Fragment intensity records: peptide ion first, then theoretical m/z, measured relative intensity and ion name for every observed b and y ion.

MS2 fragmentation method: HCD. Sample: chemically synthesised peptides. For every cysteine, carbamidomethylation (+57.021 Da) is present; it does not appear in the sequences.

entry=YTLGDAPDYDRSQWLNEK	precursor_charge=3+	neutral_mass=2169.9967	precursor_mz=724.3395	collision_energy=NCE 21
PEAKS
Masse 265.118 Int. 44 "b2"; Masse 378.202 Int. 1 "b3"; Masse 435.224 Int. 3 "b4"; Masse 550.251 Int. 4 "b5"; Masse 621.288 Int. 3 "b6"; Masse 669.826 Int. 3 "y10²⁺"; Masse 718.341 Int. 25 "b7"; Masse 775.865 Int. 28 "y12²⁺"
Masse 811.384 Int. 21 "y13²⁺"; Masse 868.897 Int. 15 "y14²⁺"; Masse 897.408 Int. 72 "y15²⁺"; Masse 953.950 Int. 100 "y16²⁺"; Masse 1004.474 Int. 13 "y17²⁺"
//

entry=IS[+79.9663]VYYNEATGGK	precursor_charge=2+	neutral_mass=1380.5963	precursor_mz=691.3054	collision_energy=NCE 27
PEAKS
Masse 147.113 Int. 10 "y1"; Masse 204.134 Int. 7 "y2"; Masse 261.156 Int. 14 "y3"; Masse 281.090 Int. 13 "b2"; Masse 362.203 Int. 15 "y4"; Masse 380.158 Int. 3 "b3"; Masse 433.241 Int. 18 "y5"; Masse 501.730 Int. 12 "y9²⁺"
Masse 543.221 Int. 6 "b4"; Masse 562.283 Int. 15 "y6"; Masse 676.326 Int. 49 "y7"; Masse 839.389 Int. 100 "y8"; Masse 1002.453 Int. 99 "y9"; Masse 1101.521 Int. 20 "y10"; Masse 1268.520 Int. 10 "y11"
//

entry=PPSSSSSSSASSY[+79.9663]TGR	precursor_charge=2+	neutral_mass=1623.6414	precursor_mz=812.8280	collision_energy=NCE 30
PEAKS
Masse 175.119 Int. 6 "y1"; Masse 195.113 Int. 5 "b2"; Masse 232.140 Int. 5 "y2"; Masse 282.145 Int. 7 "b3"; Masse 333.188 Int. 6 "y3"; Masse 369.177 Int. 7 "b4"; Masse 456.209 Int. 7 "b5"; Masse 543.241 Int. 7 "b6"
Masse 576.218 Int. 2 "y4"; Masse 663.250 Int. 9 "y5"; Masse 717.305 Int. 6 "b8"; Masse 750.282 Int. 24 "y6"; Masse 764.302 Int. 100 "y15²⁺"; Masse 804.337 Int. 66 "b9"; Masse 821.319 Int. 11 "y7"; Masse 875.374 Int. 2 "b10"
Masse 908.351 Int. 13 "y8"; Masse 995.383 Int. 17 "y9"; Masse 1049.438 Int. 2 "b12"; Masse 1082.415 Int. 16 "y10"; Masse 1169.447 Int. 19 "y11"; Masse 1256.479 Int. 11 "y12"; Masse 1343.511 Int. 11 "y13"; Masse 1430.543 Int. 14 "y14"
Masse 1527.596 Int. 12 "y15"
//

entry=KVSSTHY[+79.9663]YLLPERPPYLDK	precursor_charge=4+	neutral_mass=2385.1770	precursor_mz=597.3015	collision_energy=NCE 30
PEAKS
Masse 147.113 Int. 19 "y1"; Masse 228.171 Int. 3 "b2"; Masse 262.140 Int. 12 "y2"; Masse 320.674 Int. 8 "b6²⁺"; Masse 375.224 Int. 4 "y3"; Masse 442.189 Int. 17 "b7²⁺"; Masse 444.751 Int. 4 "y7²⁺"; Masse 503.282 Int. 3 "b5"
Masse 523.721 Int. 15 "b8²⁺"; Masse 552.271 Int. 6 "b13³⁺"; Masse 557.798 Int. 41 "y9²⁺"; Masse 580.263 Int. 26 "b9²⁺"; Masse 614.340 Int. 15 "y10²⁺"; Masse 628.641 Int. 10 "y14³⁺"; Masse 635.340 Int. 2 "y5"; Masse 636.805 Int. 16 "b10²⁺"
Masse 662.324 Int. 7 "y15³⁺"; Masse 670.882 Int. 9 "y11²⁺"; Masse 691.334 Int. 9 "y16³⁺"; Masse 709.022 Int. 3 "b17³⁺"; Masse 720.345 Int. 100 "y17³⁺"; Masse 732.393 Int. 9 "y6"; Masse 747.364 Int. 8 "b18³⁺"; Masse 752.414 Int. 15 "y12²⁺"
Masse 753.368 Int. 66 "y18³⁺"; Masse 873.929 Int. 10 "y13²⁺"; Masse 942.458 Int. 5 "y14²⁺"; Masse 1006.487 Int. 6 "b16²⁺"; Masse 1114.589 Int. 13 "y9"; Masse 1159.518 Int. 3 "b9"
//

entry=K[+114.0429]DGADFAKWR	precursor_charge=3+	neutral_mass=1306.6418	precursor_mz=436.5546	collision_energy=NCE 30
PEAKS
Masse 175.119 Int. 13 "y1"; Masse 245.150 Int. 5 "y3²⁺"; Masse 280.669 Int. 8 "y4²⁺"; Masse 354.203 Int. 50 "y5²⁺"; Masse 358.172 Int. 3 "b2"; Masse 361.198 Int. 37 "y2"; Masse 411.716 Int. 13 "y6²⁺"; Masse 415.194 Int. 2 "b3"
Masse 447.235 Int. 9 "y7²⁺"; Masse 475.746 Int. 76 "y8²⁺"; Masse 486.231 Int. 2 "b4"; Masse 489.293 Int. 48 "y3"; Masse 533.259 Int. 100 "y9²⁺"; Masse 560.330 Int. 44 "y4"; Masse 601.258 Int. 8 "b5"; Masse 707.399 Int. 22 "y5"
Masse 748.326 Int. 3 "b6"; Masse 822.426 Int. 16 "y6"; Masse 893.463 Int. 3 "y7"; Masse 950.484 Int. 9 "y8"; Masse 1065.511 Int. 9 "y9"
//

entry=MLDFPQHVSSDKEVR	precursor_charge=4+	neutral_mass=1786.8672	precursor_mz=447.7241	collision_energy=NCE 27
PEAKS
Masse 175.119 Int. 3 "y1"; Masse 245.132 Int. 9 "b2"; Masse 266.166 Int. 4 "y4²⁺"; Masse 274.187 Int. 11 "y2"; Masse 352.853 Int. 2 "y9³⁺"; Masse 360.159 Int. 4 "b3"; Masse 367.196 Int. 2 "y6²⁺"; Masse 403.230 Int. 6 "y3"
Masse 410.712 Int. 5 "y7²⁺"; Masse 427.890 Int. 61 "y11³⁺"; Masse 460.246 Int. 5 "y8²⁺"; Masse 476.913 Int. 27 "y12³⁺"; Masse 515.255 Int. 13 "y13³⁺"; Masse 528.775 Int. 24 "y9²⁺"; Masse 531.325 Int. 5 "y4"; Masse 552.950 Int. 12 "y14³⁺"
Masse 592.805 Int. 6 "y10²⁺"; Masse 641.331 Int. 100 "y11²⁺"; Masse 646.352 Int. 2 "y5"; Masse 714.865 Int. 20 "y12²⁺"; Masse 733.384 Int. 3 "y6"; Masse 772.379 Int. 16 "y13²⁺"; Masse 820.416 Int. 12 "y7"; Masse 919.484 Int. 6 "y8"
Masse 1056.543 Int. 5 "y9"
//

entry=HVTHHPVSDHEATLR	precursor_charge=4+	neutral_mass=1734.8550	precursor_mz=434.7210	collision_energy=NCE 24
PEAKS
Masse 306.654 Int. 50 "b5²⁺"; Masse 375.528 Int. 42 "y10³⁺"; Masse 383.185 Int. 17 "b10³⁺"; Masse 389.251 Int. 8 "y3"; Masse 421.212 Int. 33 "y7²⁺"; Masse 426.199 Int. 42 "b11³⁺"; Masse 449.878 Int. 8 "b12³⁺"; Masse 460.288 Int. 25 "y4"
Masse 464.728 Int. 8 "y8²⁺"; Masse 475.241 Int. 33 "b4"; Masse 500.583 Int. 17 "y13³⁺"; Masse 505.744 Int. 17 "b9²⁺"; Masse 533.606 Int. 17 "y14³⁺"; Masse 562.788 Int. 100 "y10²⁺"; Masse 574.273 Int. 8 "b10²⁺"; Masse 589.330 Int. 17 "y5"
Masse 612.300 Int. 8 "b5"
//

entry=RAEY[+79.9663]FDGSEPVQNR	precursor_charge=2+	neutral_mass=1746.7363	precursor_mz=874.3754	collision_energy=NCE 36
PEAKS
Masse 175.119 Int. 30 "y1"; Masse 228.146 Int. 20 "b2"; Masse 289.162 Int. 9 "y2"; Masse 357.188 Int. 18 "b3"; Masse 417.220 Int. 8 "y3"; Masse 600.218 Int. 2 "b4"; Masse 613.342 Int. 76 "y5"; Masse 742.384 Int. 3 "y6"
Masse 747.286 Int. 7 "b5"; Masse 829.416 Int. 4 "y7"; Masse 862.313 Int. 72 "b6"; Masse 886.438 Int. 100 "y8"; Masse 919.335 Int. 3 "b7"; Masse 1001.465 Int. 7 "y9"; Masse 1006.367 Int. 7 "b8"; Masse 1135.409 Int. 41 "b9"
Masse 1148.533 Int. 9 "y10"; Masse 1331.530 Int. 11 "b11"; Masse 1391.563 Int. 6 "y11"; Masse 1520.605 Int. 3 "y12"; Masse 1573.632 Int. 6 "b13"; Masse 1591.642 Int. 8 "y13"
//